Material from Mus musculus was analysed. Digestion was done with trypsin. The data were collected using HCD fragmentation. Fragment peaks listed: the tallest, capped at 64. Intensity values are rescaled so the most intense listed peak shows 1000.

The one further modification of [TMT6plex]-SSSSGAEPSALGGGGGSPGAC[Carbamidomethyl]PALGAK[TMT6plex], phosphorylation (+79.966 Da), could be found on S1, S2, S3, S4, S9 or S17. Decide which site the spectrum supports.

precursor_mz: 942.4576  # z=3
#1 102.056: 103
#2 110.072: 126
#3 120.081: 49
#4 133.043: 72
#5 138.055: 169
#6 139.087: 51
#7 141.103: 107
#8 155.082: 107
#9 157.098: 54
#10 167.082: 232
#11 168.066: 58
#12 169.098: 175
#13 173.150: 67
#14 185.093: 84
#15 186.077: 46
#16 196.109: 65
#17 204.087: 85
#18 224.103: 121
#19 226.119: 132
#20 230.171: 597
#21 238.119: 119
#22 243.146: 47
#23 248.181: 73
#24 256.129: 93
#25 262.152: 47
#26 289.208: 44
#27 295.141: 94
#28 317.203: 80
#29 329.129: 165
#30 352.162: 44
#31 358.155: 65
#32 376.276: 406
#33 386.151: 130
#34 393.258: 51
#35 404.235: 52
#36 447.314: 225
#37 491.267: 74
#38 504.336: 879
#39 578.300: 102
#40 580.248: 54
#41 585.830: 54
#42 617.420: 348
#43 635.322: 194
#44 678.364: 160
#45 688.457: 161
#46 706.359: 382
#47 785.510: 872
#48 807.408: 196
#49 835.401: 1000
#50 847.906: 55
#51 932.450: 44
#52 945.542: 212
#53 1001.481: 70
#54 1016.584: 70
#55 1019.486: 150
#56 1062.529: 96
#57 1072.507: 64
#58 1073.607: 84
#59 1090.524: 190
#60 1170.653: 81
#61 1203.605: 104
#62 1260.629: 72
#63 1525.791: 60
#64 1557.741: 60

The modification sits at S17, so the peptide is [TMT6plex]-SSSSGAEPSALGGGGGS[Phospho]PGAC[Carbamidomethyl]PALGAK[TMT6plex]. The modification must be on S17, not on S9, to fit b9 at 1019.486, b10 at 1090.524 and b11 at 1203.605. Checked against b5 at 635.322, b7 at 835.401 and b10 at 1090.524: S17 fits, no fit for S4. A modification at S17 accounts for b5 at 635.322, b7 at 835.401 and b10 at 1090.524, whereas one at S3 does not.

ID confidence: high
Ion assignments: y1 at 376.276 | y2 at 447.314 | y3 at 504.336 | y4 at 617.420 | y5 at 688.457 | y6 at 785.510 | y6^2+ at 393.258 | y7 at 945.542 | y8 at 1016.584 | y9 at 1073.607 | y10 at 1170.653 | y10^2+ at 585.830 | b1 at 317.203 | b2 at 404.235 | b3 at 491.267 | b4 at 578.300 | b5 at 635.322 | b6 at 706.359 | b7 at 835.401 | b8 at 932.450 | b9 at 1019.486 | b10 at 1090.524 | b11 at 1203.605 | b12 at 1260.629 | b9-H2O at 1001.481 | b10-H2O at 1072.507 | b17-H3PO4 at 1557.741 | a1 at 289.208 | a6 at 678.364 | a7 at 807.408 | a10 at 1062.529 | internal PA-CO at 141.103 | internal PG at 155.082 | internal PS-CO at 157.098 | internal PS-H2O at 167.082 | internal PA at 169.098 | internal PS at 185.093 | internal PGA at 226.119 | internal PSA-H2O at 238.119 | internal PSA at 256.129 | internal AC[Carbamidomethyl]P at 329.129 | internal PGAC[Carbamidomethyl] at 386.151 | Imm-E at 102.056 | Imm-C(cam) at 133.043 | intact tag at 230.171